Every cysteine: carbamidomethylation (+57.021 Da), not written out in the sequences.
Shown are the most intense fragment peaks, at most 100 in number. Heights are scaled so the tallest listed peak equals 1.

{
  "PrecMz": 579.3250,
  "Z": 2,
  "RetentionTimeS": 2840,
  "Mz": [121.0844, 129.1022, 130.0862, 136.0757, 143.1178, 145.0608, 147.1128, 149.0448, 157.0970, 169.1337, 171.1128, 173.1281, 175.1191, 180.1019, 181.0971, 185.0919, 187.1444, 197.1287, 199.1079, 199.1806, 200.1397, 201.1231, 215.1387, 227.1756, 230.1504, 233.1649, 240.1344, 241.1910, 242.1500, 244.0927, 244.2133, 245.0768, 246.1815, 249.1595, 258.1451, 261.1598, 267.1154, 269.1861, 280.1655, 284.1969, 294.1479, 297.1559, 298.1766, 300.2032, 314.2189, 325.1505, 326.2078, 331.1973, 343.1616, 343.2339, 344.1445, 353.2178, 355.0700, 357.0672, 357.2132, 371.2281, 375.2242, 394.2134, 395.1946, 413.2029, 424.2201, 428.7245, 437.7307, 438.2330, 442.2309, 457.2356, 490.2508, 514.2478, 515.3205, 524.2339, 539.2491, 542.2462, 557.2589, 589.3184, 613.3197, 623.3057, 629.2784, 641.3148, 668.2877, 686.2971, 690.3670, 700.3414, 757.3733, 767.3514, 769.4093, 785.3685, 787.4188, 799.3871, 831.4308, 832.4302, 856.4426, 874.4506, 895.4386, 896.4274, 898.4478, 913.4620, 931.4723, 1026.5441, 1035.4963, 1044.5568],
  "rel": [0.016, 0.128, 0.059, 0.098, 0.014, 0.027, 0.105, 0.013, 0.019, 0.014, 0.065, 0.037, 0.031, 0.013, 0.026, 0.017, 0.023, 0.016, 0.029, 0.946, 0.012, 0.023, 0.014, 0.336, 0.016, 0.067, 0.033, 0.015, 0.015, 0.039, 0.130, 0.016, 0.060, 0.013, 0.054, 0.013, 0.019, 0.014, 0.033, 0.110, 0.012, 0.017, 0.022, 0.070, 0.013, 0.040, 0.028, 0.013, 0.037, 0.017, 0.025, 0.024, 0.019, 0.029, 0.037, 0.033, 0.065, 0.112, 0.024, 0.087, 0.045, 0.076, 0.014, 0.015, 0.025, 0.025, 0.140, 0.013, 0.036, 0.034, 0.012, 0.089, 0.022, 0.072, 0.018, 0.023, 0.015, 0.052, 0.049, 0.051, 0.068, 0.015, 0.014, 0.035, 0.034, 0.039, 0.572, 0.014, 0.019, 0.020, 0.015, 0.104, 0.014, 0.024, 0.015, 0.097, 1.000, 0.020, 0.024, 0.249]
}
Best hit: ILGSPTVDEVK (prob. 99%)
Elemental formula: C51H88N12O18 | Monoisotopic mass: 1156.6340 Da | Intensity explained: 79% | Bond coverage: 10 of 10 | Stretches of unproven order: none
Identified fragments: 129.1022 y1-H2O | 130.0862 y1-NH3 | 143.1178 internal LG-CO | 145.0608 internal GS | 147.1128 y1 | 157.0970 internal SP-CO | 171.1128 internal LG | 173.1281 internal TV-CO | 181.0971 internal PT-H2O | 185.0919 internal SP | 199.1079 internal PT | 199.1806 a2 | 201.1231 internal TV | 227.1756 b2 | 240.1344 internal LGS-H2O | 245.0768 internal DE | 246.1815 y2 | 258.1451 internal LGS | 280.1655 internal PTV-H2O | 284.1969 b3 | 298.1766 internal PTV | 343.1616 internal GSPT | 343.2339 a4 | 344.1445 internal VDE | 353.2178 b4-H2O | 357.2132 y3-H2O | 371.2281 b4 | 375.2242 y3 | 394.2134 y7²⁺ | 413.2029 internal PTVD | 428.7245 y8-H2O²⁺ | 437.7307 y8²⁺ | 438.2330 y8²⁺+i | 457.2356 y9-H2O²⁺ | 490.2508 y4 | 542.2462 internal PTVDE | 589.3184 y5 | 641.3148 internal PTVDEV | 690.3670 y6 | 769.4093 y7-H2O | 787.4188 y7 | 856.4426 y8-H2O | 874.4506 y8 | 913.4620 y9-H2O | 931.4723 y9 | 1026.5441 y10-H2O | 1044.5568 y10

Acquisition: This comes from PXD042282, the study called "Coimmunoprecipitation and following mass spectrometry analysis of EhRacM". The sample comes from Entamoeba histolytica HM-1:IMSS. Conditions of this sample: strain: HM-1:IMSS; material: trophozoites; genotype: HA-EhRacM overexpression; treatment: DSP crosslinking; medium: BIS medium; extract: anti-HA co-immunoprecipitation eluate. Cleaved with trypsin. Mass spectrometer: Orbitrap Fusion Lumos.